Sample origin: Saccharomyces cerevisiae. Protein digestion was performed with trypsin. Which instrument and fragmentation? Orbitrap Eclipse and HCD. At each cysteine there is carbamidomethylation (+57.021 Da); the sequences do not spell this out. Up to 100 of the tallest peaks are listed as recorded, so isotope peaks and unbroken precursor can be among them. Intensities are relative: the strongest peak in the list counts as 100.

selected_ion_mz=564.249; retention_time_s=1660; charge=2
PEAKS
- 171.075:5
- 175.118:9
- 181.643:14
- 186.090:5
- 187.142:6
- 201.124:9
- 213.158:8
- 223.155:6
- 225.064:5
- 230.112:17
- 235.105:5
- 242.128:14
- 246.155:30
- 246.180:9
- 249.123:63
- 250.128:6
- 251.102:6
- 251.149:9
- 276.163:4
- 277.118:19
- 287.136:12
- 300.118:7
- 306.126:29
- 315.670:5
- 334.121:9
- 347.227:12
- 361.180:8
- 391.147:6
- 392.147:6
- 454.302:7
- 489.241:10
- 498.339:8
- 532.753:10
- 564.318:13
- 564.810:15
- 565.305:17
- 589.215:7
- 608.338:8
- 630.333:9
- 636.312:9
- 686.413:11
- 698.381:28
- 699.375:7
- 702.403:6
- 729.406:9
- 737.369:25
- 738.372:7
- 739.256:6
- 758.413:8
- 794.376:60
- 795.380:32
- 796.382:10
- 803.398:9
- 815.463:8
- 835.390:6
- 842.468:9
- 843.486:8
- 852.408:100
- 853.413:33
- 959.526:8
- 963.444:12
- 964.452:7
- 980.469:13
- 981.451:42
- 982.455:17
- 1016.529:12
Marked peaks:
| m/z | ion |
|---|---|
| 175.118 | y(1) +R |
| 246.155 | y(2) +A |
| 361.180 | y(3) +D |
| 489.241 | y(4) +Q |
| 636.312 | y(5) +F |
| 737.369 | y(6) +T |
| 794.376 | y(7) +G |
| 980.469 | y(8) +W |
| 334.121 | b(2) +M(ox)W |
| 391.147 | b(3) +G |
| 963.444 | y(8)-NH3 |
| 306.126 | a(2) |
| 738.372 | y(6) isotope |
| 795.380 | y(7) isotope |
| 796.382 | y(7) 2nd isotope |
| 964.452 | y(8)-NH3 isotope |
Likeliest peptide: M(ox)WGTFQDAR (firm)
Formula: C49H70N14O15S | Calculated mass: 1126.4866 Da | Explained intensity: 29% | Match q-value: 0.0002 | Protein match: cAMP-dependent protein kinase type 2 (TPK2, P06245) | Precursor neutral mass: 1126.483 Da